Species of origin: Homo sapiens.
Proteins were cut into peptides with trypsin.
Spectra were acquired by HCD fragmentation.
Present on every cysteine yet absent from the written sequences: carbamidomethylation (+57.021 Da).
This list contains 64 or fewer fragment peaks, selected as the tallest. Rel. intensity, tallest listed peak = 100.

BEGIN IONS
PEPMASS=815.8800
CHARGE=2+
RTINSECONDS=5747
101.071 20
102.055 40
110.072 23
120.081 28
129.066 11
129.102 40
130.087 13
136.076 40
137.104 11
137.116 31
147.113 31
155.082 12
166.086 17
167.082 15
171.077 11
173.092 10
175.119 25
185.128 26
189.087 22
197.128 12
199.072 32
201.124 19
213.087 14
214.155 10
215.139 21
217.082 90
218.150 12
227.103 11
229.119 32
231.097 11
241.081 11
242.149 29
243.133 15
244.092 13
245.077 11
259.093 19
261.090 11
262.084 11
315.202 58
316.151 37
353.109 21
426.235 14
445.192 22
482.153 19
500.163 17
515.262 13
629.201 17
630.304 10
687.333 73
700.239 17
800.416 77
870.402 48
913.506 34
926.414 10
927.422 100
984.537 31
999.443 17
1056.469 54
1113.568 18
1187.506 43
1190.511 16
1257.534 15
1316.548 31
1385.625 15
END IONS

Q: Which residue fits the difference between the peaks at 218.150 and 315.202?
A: The gap amounts to 97.052; the matching residue is proline (P) at residue mass 97.053.

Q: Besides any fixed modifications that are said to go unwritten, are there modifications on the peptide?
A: No, none.

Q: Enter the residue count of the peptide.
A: Its length is 16 residues.

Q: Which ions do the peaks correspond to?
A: 147.113 (y1+), 218.150 (y2+), 315.202 (y3+), 630.304 (y6+), 687.333 (y7+), 800.416 (y8+), 913.506 (y9+), 984.537 (y10+), 245.077 (b2+), 1187.506 (b12+), 1316.548 (b13+), 129.102 (y1-H2O+), 130.087 (y1-NH3+), 201.124 (y2-NH3+), 426.235 (y4-H2O+), 500.163 (b5-H2O+), 629.201 (b6-H2O+), 700.239 (b7-H2O+), 926.414 (b9-H2O+), 102.055 (a1+), 217.082 (a2+), 185.128 (int. AI), 227.103 (int. EP), 231.097 (int. EE-CO), 241.081 (int. EE-H2O), 244.092 (int. GGE), 259.093 (int. EE)

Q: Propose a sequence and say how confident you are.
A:
1) EDGSEEAILGGEEPAK [99%]

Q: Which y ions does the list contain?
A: y1, y2, y3, y6, y7, y8, y9 and y10.